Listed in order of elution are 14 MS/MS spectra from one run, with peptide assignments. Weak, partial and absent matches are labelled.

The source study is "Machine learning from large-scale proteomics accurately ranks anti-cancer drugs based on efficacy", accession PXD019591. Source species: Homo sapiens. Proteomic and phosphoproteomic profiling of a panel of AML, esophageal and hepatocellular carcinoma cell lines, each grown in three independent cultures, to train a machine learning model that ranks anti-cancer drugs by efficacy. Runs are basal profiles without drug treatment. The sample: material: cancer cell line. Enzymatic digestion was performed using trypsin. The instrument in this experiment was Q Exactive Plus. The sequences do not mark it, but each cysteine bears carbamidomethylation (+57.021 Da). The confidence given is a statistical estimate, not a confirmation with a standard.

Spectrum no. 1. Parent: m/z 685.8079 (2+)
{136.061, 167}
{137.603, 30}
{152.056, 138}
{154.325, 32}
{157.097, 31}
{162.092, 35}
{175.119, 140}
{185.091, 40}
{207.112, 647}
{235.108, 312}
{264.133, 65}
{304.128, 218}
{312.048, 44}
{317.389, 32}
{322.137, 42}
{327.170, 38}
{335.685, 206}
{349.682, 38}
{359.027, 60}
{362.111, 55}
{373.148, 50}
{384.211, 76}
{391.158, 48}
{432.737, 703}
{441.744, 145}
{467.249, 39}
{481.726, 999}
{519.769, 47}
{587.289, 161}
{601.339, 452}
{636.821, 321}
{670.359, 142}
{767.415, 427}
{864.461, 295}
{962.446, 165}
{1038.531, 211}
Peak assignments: 157.097 = int SP-CO, 175.119 = y1, 185.091 = int SP, 207.112 = a2, 235.108 = b2, 304.128 = b3-H2O, 322.137 = b3, 335.685 = y6-H3PO4 2+, 362.111 = int PPS[+79.9663], 384.211 = y7-H3PO4 2+, 391.158 = b4-H2O, 432.737 = y8-H3PO4 2+, 481.726 = y8 2+, 519.769 = y10-H3PO4 2+, 601.339 = y5, 636.821 = p-H3PO4 2+, 670.359 = y6-H3PO4, 767.415 = y7-H3PO4, 864.461 = y8-H3PO4, 962.446 = y8, 1038.531 = y10-H3PO4
Suggested sequence: SFSSPPS[+79.9663]PSNKR, probability 0.99
Modified residues: phosphorylation on S7 | Error: -1.1 ppm | Taxon: Homo sapiens

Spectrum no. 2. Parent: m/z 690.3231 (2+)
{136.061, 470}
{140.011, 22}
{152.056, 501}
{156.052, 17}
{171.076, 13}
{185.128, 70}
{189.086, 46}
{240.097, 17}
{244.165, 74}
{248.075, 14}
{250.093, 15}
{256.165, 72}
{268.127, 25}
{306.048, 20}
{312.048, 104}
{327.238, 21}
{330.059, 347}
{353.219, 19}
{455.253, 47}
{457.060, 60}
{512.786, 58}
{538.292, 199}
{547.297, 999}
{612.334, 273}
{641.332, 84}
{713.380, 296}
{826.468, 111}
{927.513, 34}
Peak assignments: 171.076 = b2-H2O, 189.086 = b2, 244.165 = y2, 455.253 = y9-H2O 2+, 512.786 = y10 2+, 547.297 = y11-H3PO4 2+, 612.334 = y6, 641.332 = p-H3PO4 2+, 713.380 = y7, 826.468 = y8, 927.513 = y9
Suggested sequence: STS[+79.9663]PTLTPSPSPK, probability 0.99
Modified residues: phosphorylation on S3 | Error: -4.7 ppm | Taxon: Homo sapiens

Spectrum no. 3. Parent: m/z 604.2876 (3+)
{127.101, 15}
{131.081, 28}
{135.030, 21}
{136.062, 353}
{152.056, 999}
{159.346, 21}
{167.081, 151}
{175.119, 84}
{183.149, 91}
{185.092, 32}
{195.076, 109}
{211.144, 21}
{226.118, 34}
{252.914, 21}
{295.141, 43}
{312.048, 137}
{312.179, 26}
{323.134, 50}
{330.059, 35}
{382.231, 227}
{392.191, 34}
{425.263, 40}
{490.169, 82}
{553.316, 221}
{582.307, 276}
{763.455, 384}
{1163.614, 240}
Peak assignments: nothing assigned
Suggested sequence: no peptide assigned

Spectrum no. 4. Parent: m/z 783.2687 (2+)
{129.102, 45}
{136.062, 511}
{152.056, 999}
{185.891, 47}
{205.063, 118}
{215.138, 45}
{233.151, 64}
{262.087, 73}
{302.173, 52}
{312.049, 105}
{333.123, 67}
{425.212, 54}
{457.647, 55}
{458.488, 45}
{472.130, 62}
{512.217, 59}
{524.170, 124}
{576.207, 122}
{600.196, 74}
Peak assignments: 205.063 = b2, 215.138 = y2-H2O, 233.151 = y2, 262.087 = b3, 302.173 = y3-H2O, 333.123 = b4, 576.207 = b7
Suggested sequence: M[+15.9949]GGAGGEGS[+79.9663]DDDTSLT, probability 0.55 / M[+15.9949]GGAGGEGSDDDTS[+79.9663]LT, probability 0.15 / M[+15.9949]GGAGGEGSDDDT[+79.9663]SLT, probability 0.10 / M[+15.9949]GGAGGEGSDDDTSLT[+79.9663], probability 0.05
Taxon: Homo sapiens

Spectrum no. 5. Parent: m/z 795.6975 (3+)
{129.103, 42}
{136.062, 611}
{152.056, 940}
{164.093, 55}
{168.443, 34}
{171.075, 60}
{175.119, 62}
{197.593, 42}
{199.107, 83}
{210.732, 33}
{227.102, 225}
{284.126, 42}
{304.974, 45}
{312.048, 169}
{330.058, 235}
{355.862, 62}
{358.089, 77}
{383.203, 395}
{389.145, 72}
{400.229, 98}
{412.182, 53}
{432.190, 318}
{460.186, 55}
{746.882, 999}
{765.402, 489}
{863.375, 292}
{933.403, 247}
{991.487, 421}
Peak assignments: nothing assigned
Suggested sequence: none found

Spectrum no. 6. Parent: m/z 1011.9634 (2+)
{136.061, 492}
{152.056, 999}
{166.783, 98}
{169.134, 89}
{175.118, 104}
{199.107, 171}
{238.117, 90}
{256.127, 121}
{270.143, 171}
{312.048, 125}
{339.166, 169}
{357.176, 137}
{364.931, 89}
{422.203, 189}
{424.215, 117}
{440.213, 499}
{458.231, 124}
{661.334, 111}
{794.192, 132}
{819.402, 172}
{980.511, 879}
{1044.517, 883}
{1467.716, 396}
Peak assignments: 175.118 = y1, 199.107 = b2, 238.117 = int PAS-H2O, 256.127 = int PAS, 270.143 = b3, 339.166 = b4-H2O, 357.176 = b4, 440.213 = b5-H2O, 458.231 = b5, 661.334 = y5, 819.402 = y7, 980.511 = y9-CH4SO, 1044.517 = y9, 1467.716 = y14-H3PO4
Suggested sequence: TPASTPVS[+79.9663]GTPQASPM[+15.9949]IER, probability 0.45 / TPASTPVSGT[+79.9663]PQASPM[+15.9949]IER, probability 0.45
Taxon: Homo sapiens

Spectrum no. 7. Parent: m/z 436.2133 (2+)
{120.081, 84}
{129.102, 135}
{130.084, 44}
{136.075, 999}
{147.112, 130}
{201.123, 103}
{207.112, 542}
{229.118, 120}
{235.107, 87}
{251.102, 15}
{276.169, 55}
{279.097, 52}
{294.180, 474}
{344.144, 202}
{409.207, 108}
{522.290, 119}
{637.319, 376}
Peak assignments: nothing assigned
Suggested sequence: not identified

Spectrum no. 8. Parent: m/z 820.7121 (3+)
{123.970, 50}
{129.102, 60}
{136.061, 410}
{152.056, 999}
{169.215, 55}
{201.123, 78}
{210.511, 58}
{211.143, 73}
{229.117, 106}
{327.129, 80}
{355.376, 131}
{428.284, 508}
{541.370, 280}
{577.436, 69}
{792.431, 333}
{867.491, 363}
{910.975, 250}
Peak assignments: 129.102 = y1-H2O, 201.123 = a2, 211.143 = int IP, 229.117 = b2, 327.129 = int PND, 428.284 = y4, 541.370 = y5, 792.431 = y15-H3PO4 2+, 867.491 = y8
Suggested sequence: LDNTPAS[+79.9663]PPRS[+79.9663]PAEPNDIPIAK, probability 0.35 / LDNT[+79.9663]PASPPRS[+79.9663]PAEPNDIPIAK, probability 0.25

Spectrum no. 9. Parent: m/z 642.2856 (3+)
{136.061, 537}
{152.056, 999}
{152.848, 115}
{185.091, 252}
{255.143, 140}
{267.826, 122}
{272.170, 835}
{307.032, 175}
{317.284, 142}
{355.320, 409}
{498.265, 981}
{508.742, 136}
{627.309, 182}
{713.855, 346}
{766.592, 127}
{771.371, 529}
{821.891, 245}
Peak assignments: 185.091 = b2, 255.143 = y2-NH3, 272.170 = y2, 498.265 = y4, 627.309 = y5, 713.855 = y12-H3PO4 2+, 771.371 = y13-H3PO4 2+, 821.891 = y14-H3PO4 2+
Suggested sequence: [+42.0106]-AATDLERFS[+79.9663]NAEPEPR, probability 0.90
Modified residues: acetylation on the N-terminus and phosphorylation on S9 | Error: -0.7 ppm | Taxon: Homo sapiens

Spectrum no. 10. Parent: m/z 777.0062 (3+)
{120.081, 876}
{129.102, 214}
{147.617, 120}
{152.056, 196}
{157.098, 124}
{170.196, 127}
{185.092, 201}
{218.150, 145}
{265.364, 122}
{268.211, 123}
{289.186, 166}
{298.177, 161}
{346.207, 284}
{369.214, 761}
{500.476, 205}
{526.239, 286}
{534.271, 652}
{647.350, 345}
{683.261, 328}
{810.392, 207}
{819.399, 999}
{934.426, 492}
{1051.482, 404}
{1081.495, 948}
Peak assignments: 120.081 = Imm-F, 129.102 = y1-H2O, 157.098 = a2, 185.092 = b2, 218.150 = y2, 289.186 = y3, 298.177 = b3, 346.207 = y4, 369.214 = b4, 534.271 = y6, 647.350 = y7, 810.392 = b9, 819.399 = y9, 934.426 = y10, 1081.495 = y11
Suggested sequence: SPLAPSEGAGS[+79.9663]DVFDGDLGMGAAK, probability 0.80 / SPLAPS[+79.9663]EGAGSDVFDGDLGMGAAK, probability 0.15
Taxon: Homo sapiens

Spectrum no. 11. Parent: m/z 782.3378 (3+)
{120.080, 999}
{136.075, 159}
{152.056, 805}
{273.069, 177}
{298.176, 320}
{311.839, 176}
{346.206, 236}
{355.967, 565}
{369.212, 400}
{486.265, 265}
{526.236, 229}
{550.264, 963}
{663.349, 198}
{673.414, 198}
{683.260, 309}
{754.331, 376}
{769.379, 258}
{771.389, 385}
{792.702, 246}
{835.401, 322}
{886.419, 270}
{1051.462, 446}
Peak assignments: 120.080 = Imm-F, 298.176 = b3, 346.206 = y4, 369.212 = b4, 486.265 = y6-CH4SO, 550.264 = y6, 663.349 = y7, 835.401 = y9, 886.419 = y10-CH4SO, 1051.462 = b12-H3PO4
Suggested sequence: SPLAPS[+79.9663]EGAGSDVFDGDLGM[+15.9949]GAAK, probability 0.45 / SPLAPSEGAGS[+79.9663]DVFDGDLGM[+15.9949]GAAK, probability 0.45
Taxon: Homo sapiens

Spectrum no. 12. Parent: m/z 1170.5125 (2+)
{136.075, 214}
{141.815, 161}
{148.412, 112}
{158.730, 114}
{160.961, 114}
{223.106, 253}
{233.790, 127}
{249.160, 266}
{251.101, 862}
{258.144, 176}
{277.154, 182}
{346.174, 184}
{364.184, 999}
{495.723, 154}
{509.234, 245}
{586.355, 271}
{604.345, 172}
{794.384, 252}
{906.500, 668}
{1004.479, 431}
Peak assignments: 136.075 = Imm-Y, 223.106 = a2, 249.160 = int YL-CO, 251.101 = b2, 258.144 = y2-NH3, 277.154 = int YL, 346.174 = b3-H2O, 364.184 = b3, 509.234 = b4-H2O, 586.355 = y5, 906.500 = y9-H3PO4, 1004.479 = y9
Suggested sequence: SYLYLS[+79.9663]PSGNSSPPGS[+79.9663]PTLQK, probability 0.35 / SYLYLSPSGNSS[+79.9663]PPGS[+79.9663]PTLQK, probability 0.15 / SYLYLSPS[+79.9663]GNSSPPGS[+79.9663]PTLQK, probability 0.05

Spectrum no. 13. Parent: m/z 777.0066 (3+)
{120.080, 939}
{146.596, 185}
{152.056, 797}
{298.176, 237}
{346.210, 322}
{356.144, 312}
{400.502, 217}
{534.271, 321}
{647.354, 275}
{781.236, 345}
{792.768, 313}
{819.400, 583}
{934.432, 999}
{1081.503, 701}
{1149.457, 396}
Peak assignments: 120.080 = Imm-F, 298.176 = b3, 346.210 = y4, 534.271 = y6, 647.354 = y7, 819.400 = y9, 934.432 = y10, 1081.503 = y11, 1149.457 = b12
Suggested sequence: SPLAPS[+79.9663]EGAGSDVFDGDLGMGAAK, probability 0.40 / SPLAPSEGAGS[+79.9663]DVFDGDLGMGAAK, probability 0.30 / S[+79.9663]PLAPSEGAGSDVFDGDLGMGAAK, probability 0.15
Taxon: Homo sapiens

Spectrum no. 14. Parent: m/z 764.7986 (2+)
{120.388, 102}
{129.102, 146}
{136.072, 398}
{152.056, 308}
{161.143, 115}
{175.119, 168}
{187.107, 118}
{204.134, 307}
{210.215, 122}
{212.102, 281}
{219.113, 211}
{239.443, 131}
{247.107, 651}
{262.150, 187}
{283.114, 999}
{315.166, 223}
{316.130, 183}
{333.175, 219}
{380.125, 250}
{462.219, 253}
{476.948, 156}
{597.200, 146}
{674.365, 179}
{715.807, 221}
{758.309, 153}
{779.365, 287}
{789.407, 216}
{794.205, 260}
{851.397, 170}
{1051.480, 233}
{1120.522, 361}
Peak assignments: 129.102 = y1-H2O, 187.107 = y2-NH3, 204.134 = y2, 247.107 = b2-CH4SO, 283.114 = a2, 315.166 = y3-H2O, 333.175 = y3, 380.125 = b3-H3PO4, 462.219 = y4, 674.365 = y6, 715.807 = p-H3PO4 2+, 789.407 = y7, 1051.480 = y9, 1120.522 = y10-H3PO4
Suggested sequence: M[+15.9949]YS[+79.9663]FDDVLEEGK, probability 0.99
Modified residues: oxidation on M1 and phosphorylation on S3 | Error: -0.9 ppm | Taxon: Homo sapiens